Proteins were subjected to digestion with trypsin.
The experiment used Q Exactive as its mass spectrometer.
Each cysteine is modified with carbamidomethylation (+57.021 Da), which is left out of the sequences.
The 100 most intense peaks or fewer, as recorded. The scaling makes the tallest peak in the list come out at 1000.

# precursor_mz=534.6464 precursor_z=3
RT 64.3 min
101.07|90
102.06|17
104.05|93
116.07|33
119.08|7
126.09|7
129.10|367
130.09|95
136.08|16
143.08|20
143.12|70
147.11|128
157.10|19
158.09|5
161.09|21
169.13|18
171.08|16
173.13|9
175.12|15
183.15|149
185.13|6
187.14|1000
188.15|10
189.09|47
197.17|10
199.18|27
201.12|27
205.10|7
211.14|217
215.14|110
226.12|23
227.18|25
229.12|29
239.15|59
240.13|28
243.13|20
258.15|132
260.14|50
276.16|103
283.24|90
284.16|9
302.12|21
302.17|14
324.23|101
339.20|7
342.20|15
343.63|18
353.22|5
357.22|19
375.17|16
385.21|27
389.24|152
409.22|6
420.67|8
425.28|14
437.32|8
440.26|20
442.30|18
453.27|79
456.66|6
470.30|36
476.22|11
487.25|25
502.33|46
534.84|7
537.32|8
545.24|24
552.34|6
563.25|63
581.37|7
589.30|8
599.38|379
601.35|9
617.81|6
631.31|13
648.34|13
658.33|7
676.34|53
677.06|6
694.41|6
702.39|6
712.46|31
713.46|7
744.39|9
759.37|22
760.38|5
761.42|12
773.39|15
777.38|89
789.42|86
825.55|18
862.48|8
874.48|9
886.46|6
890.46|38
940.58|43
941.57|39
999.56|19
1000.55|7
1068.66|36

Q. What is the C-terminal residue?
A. It is lysine (K).

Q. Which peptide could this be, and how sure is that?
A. TISTMKDLLPLLEK
Chance of being right: 99%

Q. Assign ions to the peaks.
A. E immonium (102.06), M immonium (104.05), y1-H2O+ (129.10), y1-NH3+ (130.09), y1+ (147.11), ST-CO internal (161.09), ST-H2O internal (171.08), IS-CO internal (173.13), LP-CO internal (183.15), a2+ (187.14), a2+ isotope (188.15), ST internal (189.09), LL-CO internal (199.18), IS internal (201.12), LP internal (211.14), b2+ (215.14), LL internal (227.18), DL internal (229.12), LE internal (243.13), y2-H2O+ (258.15), MK internal (260.14), y2+ (276.16), b3-H2O+ (284.16), b3+ (302.17), LLP internal (324.23), DLL internal (342.20), KDL internal (357.22), MKD internal (375.17), b4-H2O+ (385.21), y3+ (389.24), LLPL internal (437.32), PLLE internal (453.27), KDLL internal (470.30), TMKD internal (476.22), y4+ (502.33), y5-H2O+ (581.37), y5+ (599.38), y12++ (694.41), y6+ (712.46), b7-H2O+ (759.37), b7+ (777.38), y7+ (825.55), a8+ (862.48), b8+ (890.46), y8+ (940.58), y9+ (1068.66)

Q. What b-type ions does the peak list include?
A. b2, b3, b7 and b8.

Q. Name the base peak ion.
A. The ion a2+ gives the peak at m/z 187.14; it corresponds to the first 2 residues (TI), charge 1+, minus CO.